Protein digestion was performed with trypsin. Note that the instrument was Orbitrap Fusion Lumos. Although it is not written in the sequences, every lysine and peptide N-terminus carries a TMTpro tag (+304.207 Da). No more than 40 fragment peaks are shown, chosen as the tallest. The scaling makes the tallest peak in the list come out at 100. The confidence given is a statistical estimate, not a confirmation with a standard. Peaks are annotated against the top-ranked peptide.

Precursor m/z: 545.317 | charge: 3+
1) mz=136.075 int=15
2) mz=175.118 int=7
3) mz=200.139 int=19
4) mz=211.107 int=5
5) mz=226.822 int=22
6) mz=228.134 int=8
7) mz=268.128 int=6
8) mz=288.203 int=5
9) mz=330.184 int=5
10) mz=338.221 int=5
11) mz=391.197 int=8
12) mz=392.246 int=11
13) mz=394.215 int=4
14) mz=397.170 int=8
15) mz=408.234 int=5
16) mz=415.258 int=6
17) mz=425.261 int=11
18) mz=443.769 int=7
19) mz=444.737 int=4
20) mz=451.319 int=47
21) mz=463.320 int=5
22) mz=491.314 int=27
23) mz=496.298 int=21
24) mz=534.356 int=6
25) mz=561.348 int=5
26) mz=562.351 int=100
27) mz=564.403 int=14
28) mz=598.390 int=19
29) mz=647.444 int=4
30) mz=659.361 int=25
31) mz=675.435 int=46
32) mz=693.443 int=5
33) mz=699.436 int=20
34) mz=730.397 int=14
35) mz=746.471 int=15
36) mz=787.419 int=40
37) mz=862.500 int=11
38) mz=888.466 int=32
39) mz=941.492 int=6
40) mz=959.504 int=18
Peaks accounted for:
m/z 175.118: y1
m/z 288.203: y2
m/z 425.261: y3
m/z 496.298: y4
m/z 659.361: y5
m/z 330.184: y5^2
m/z 730.397: y6
m/z 787.419: y7
m/z 394.215: y7^2
m/z 888.466: y8
m/z 444.737: y8^2
m/z 959.504: y9
m/z 392.246: b1
m/z 491.314: b2
m/z 562.351: b3
m/z 675.435: b4
m/z 746.471: b5
m/z 408.234: y3-NH3
m/z 941.492: y9-H2O
m/z 463.320: a2
m/z 534.356: a3
m/z 647.444: a4
m/z 136.075: imm. Y
Peptide matches:
- SVALATGAYAHIR (99%)
Modified residues: only the fixed ones; Formula: C67[13C]7H121N19[15N]2O20; Explained intensity: 66%; Bonds covered: 12 of 12; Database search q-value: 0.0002